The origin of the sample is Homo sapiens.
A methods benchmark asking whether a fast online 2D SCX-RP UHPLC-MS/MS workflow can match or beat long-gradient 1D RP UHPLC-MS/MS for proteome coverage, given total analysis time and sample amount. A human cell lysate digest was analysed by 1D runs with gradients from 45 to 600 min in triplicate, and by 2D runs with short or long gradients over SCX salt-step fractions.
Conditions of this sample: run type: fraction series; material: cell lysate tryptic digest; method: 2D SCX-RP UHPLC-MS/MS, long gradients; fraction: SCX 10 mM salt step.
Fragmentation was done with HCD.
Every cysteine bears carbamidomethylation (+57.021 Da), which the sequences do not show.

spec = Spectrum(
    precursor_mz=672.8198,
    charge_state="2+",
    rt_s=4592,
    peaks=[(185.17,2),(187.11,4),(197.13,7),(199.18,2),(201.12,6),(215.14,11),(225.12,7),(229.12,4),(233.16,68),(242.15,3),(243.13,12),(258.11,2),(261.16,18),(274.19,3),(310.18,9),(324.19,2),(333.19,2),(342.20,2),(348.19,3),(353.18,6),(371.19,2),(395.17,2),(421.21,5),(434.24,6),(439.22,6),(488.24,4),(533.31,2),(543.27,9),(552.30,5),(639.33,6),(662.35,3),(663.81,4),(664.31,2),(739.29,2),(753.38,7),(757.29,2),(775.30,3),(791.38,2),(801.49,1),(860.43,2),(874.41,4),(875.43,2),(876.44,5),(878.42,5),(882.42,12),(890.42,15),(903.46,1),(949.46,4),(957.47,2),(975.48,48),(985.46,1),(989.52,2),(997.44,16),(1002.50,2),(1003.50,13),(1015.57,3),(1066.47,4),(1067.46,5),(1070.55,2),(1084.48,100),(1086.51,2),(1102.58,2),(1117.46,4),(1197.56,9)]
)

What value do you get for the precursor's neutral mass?
The neutral mass is 1343.625 Da, from (m/z − 1.00728) × 2.

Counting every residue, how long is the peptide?
11 amino acid residues.

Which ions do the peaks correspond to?
310.18: y2 +YK
439.22: y3 +E
552.30: y4 +L
639.33: y5 +S
753.38: y6 +N
882.42: y7 +E
997.44: y8 +D
1084.48: y9 +S
1197.56: y10 +L
261.16: b2 +FL
348.19: b3 +S
421.21: y3-H2O
1066.47: y9-H2O
1067.46: y9-NH3
233.16: a2
663.81: p-H2O²⁺
664.31: p-NH3²⁺
201.12: internal LS
215.14: internal LE-CO
225.12: internal LE-H2O
243.13: internal LE

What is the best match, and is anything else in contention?
FLSDENSLEYK 99%

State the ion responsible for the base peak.
It is y9 at m/z 1084.48: the last 9 residues (SDENSLEYK), charge 1+.

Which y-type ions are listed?
y2, y3, y4, y5, y6, y7, y8, y9 and y10.

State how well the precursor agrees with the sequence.
The expected m/z is 672.8195, making the error +0.4 ppm.